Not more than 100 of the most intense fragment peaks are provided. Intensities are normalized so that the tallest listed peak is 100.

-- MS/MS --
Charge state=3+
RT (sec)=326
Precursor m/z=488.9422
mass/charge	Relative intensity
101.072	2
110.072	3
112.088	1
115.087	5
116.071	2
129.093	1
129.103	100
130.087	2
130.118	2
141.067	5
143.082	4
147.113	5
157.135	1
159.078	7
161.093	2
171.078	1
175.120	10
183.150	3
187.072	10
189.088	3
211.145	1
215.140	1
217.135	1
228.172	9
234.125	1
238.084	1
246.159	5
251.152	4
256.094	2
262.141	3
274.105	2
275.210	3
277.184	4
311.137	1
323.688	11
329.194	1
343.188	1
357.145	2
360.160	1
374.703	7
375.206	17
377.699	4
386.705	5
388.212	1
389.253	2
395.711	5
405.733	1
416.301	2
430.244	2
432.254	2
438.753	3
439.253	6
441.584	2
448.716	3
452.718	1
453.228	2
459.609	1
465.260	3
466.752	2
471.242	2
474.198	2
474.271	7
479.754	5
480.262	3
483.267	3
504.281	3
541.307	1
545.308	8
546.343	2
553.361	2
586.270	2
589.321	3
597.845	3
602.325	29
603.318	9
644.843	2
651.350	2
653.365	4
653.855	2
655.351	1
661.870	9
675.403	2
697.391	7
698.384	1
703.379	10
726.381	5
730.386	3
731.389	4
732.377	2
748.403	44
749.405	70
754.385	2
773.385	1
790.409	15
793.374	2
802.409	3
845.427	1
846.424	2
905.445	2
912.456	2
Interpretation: AAQIRDQEHKLR
Estimated confidence: fairly high
Runners-up: -
PTMs: none | Formula: C61H105N23O19 | Calculated monoisotopic mass: 1463.7957 Da | Precursor error: +6.2 ppm | Backbone bonds with an ion: 8 of 11 | Protein: ATP-dependent Clp protease ATP-binding subunit signature (DEACI_0692, A0A8S0VVS2) | Location: 448-459 | Residues the ladder does not order: R5-D6, Q7-E8, K10-L11
Ions assigned: y1 +R = 175.12; y3 +KL = 416.30; y4 +H = 553.36; y4++ = 277.18; y6++ +QE = 405.73; y8++ +RD = 541.31; y9++ +I = 597.85; y10++ +Q = 661.87; y10+++ = 441.58; y11++ +A = 697.39; y11+++ = 465.26; b2 +AA = 143.08; b6 = 655.35; b8 +QE = 912.46; y9-NH3++ = 589.32; y10-NH3++ = 653.37; a2 = 115.09; parent-NH3+++ = 483.27; Q immonium = 101.07; H immonium = 110.07; R-NH3 immonium = 112.09

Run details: Sample from Acididesulfobacillus acetoxydans. Recorded for this sample: strain: DSM 29876; material: cells; medium: anoxic basal medium with glycerol and yeast extract; time: mid-exponential phase; treatment: nitrate as electron acceptor (20 mM nitrate). The protein sample was treated with trypsin for digestion. Recorded with HCD fragmentation (instrument: Orbitrap Exploris 480).